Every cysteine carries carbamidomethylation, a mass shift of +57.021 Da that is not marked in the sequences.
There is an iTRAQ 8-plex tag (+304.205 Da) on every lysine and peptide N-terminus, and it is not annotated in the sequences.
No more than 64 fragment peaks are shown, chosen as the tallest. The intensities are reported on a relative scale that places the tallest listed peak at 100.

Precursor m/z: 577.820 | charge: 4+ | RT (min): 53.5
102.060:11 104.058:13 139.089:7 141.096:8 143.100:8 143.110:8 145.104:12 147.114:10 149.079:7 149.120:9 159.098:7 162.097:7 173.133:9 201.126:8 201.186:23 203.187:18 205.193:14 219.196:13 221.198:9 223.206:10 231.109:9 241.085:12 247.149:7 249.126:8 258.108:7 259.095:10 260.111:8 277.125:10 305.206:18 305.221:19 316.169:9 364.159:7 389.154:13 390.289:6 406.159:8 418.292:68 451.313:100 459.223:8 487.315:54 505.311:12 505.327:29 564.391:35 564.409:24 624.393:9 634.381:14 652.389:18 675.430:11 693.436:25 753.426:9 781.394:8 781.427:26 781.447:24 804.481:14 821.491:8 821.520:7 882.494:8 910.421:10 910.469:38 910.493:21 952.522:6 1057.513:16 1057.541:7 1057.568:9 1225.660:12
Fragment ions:
mz,ion
451.31,y1 +K
564.41,y2 +L
693.44,y3 +E
821.49,y4 +Q
952.52,y5 +M
418.29,b1 +I
505.33,b2 +S
652.39,b3 +F
781.45,b4 +E
910.49,b5 +E
1057.54,b6 +F
675.43,y3-H2O
804.48,y4-NH3
487.32,b2-H2O
634.38,b3-H2O
624.39,a3
258.11,int QE
406.16,int FEE
Call: ISFEEFVSLMQELK - near certain, 99%
PTMs: only the fixed ones
Elemental formula: C92[13C]14H170N22[15N]2O30S
Monoisotopic mass: 2307.2646 Da
Matched intensity: 45%
Bonds covered: 11 of 13
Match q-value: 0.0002
Protein: Plastin 1 (PLS1, A0ABI7YV17)
Protein positions: 164-177
Taxon: Felis catus

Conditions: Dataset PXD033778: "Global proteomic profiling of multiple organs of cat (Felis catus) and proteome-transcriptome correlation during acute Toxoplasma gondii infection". The sample was prepared from Felis catus. Sample conditions: time: 7 days post-infection. Digested with trypsin. Run on TripleTOF 5600.